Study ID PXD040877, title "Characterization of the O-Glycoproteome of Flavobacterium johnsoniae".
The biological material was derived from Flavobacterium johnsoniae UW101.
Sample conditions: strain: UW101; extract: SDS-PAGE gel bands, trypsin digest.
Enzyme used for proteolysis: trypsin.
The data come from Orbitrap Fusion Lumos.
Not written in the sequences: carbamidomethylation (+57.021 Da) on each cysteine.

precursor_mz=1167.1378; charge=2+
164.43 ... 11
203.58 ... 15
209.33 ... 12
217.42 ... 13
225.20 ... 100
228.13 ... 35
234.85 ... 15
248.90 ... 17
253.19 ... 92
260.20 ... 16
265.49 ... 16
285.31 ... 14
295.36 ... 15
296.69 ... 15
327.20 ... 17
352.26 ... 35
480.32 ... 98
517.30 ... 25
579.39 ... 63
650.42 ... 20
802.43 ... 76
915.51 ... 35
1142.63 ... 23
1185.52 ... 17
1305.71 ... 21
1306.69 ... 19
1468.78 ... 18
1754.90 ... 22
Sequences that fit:
- (+26.02)-IIVQVAQSYYNLLGLDEQLK (confidence 0.90)
Modified residues: an acetaldehyde adduct on the N-terminus
Monoisotopic mass: 2332.2678 Da
Bond coverage: 11 of 19
Order not fixed by the main ion series: I1-I2, Q7-S8, N11-L12, G14-D16, E17-Q18, L19-K20
Peaks accounted for:
260.20  y2 +LK
517.30  y4 +EQ
802.43  y7 +GLD
915.51  y8 +L
1142.63  y10 +NL
1468.78  y12 +YY
1754.90  y15 +AQS
253.19  b2 +(+26.02)-II
352.26  b3 +V
480.32  b4 +Q
579.39  b5 +V
650.42  b6 +A
225.20  a2
228.13  internal VQ
327.20  internal VQV